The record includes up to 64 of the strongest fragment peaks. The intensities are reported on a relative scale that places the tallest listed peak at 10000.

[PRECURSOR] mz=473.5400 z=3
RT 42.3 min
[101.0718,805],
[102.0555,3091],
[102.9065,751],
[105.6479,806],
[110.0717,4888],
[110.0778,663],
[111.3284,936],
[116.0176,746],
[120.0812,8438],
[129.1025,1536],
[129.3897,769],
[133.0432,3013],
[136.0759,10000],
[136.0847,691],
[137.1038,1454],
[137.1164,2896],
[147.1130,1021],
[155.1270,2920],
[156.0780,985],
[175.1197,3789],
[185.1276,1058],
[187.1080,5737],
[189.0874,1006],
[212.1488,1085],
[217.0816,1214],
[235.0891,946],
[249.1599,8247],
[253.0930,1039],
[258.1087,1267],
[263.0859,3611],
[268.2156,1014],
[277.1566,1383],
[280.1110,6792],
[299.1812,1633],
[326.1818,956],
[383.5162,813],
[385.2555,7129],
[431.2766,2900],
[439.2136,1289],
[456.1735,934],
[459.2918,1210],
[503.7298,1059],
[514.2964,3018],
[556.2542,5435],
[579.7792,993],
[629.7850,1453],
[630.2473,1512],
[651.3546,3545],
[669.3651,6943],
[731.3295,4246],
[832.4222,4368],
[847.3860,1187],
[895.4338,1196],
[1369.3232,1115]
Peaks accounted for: 175.1197 y1 +R, 385.2555 y3 +PL, 514.2964 y4 +E, 651.3546 y5 +H, 326.1818 y5(2+), 895.4338 y7 +EN[Deamidated], 556.2542 y9(2+) +SE, 629.7850 y10(2+) +F, 439.2136 y7-H2O(2+), 503.7298 y8-H2O(2+), 133.0432 a1, 280.1110 a2, 102.0555 imm E, 110.0717 imm H, 120.0812 imm F
Interpretation: C[Carbamidomethyl]FSEEN[Deamidated]HEPLR, 0.99
Molecular formula: C59H87N17O22S | Mass error: +3.5 ppm | Intensity explained: 40% | Cleavages seen: 7 of 10 | Taxon: Homo sapiens | Observed mass: 1417.598 Da

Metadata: The origin of the sample is Homo sapiens. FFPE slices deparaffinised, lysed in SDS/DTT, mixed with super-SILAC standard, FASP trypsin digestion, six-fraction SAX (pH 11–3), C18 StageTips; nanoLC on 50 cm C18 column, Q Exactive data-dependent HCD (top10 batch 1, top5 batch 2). The proteins underwent trypsin digestion. The fragments were produced by HCD.